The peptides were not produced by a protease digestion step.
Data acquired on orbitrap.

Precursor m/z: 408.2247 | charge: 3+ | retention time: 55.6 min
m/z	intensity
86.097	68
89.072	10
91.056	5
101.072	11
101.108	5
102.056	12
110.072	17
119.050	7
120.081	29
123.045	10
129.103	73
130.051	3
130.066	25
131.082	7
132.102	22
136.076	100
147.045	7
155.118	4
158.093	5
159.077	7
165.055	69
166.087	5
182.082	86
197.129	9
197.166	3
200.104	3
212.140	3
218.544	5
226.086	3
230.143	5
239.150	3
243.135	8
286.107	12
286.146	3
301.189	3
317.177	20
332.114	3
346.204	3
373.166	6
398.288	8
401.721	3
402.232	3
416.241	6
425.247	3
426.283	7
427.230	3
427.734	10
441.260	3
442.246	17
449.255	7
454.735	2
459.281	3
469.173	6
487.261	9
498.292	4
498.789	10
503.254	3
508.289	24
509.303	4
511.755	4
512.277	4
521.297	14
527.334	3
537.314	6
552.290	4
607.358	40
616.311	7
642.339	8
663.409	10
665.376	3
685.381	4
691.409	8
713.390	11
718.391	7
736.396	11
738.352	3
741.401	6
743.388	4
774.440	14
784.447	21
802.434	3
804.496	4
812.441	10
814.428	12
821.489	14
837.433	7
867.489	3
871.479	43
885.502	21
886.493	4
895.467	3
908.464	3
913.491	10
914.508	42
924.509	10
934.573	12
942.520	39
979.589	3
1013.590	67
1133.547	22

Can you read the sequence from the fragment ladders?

The precursor's neutral mass is 1221.652 Da, given m/z 408.2247 and charge 3+.

y series, read from the C-terminus, starting from water plus a proton (19.018):
y1 182.082: +163.064 = Y
y? 508.289: +326.207 = an open gap
y? 607.358: +99.069 = V
y? 736.396: +129.038 = E
The whole peptide (MH+) lies 486.26 above the last y ion, matching an open gap

b ions read from the N-terminal end; the starting point is a proton (1.007):
b? 301.189: +300.182 = an open gap
b? 616.311: +315.122 = a gap (could be E + W, in either order)
b? 871.479: +255.168 = a gap (could be R + V, in either order)
b? 942.520: +71.041 = A
Last b -> MH+ - H2O (whole peptide): 262.13 = a gap (could be V + Y, in either order)

Given the precursor mass, the b ion at 301.189 and the y ion at 736.396 break bonds that are 186.08 apart: W
Given the precursor mass, the b ion at 871.479 and the y ion at 508.289 break bonds that are 156.10 apart: R
Given the precursor mass, the b ion at 942.520 and the y ion at 182.082 break bonds that are 99.06 apart: V

What the steps support is <gap 300.182>WEVRAVY; they leave the rest open.

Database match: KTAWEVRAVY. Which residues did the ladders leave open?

KTA weighs 300.180, for the gap of 300.182.
Whole peptide: calculated 1221.651 Da, measured 1221.652.

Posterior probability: 0.99
Fragment annotation: 101.11 -> a1, 102.06 -> imm E, 136.08 -> imm Y, 182.08 -> y1, 212.14 -> b2-H2O, 301.19 -> b3, 426.28 -> int VRAV, 427.73 -> b7-NH3^2, 508.29 -> y4, 521.30 -> b9^2, 607.36 -> y5, 616.31 -> b5, 718.39 -> y6-H2O, 736.40 -> y6, 871.48 -> b7, 924.51 -> b8-H2O, 942.52 -> b8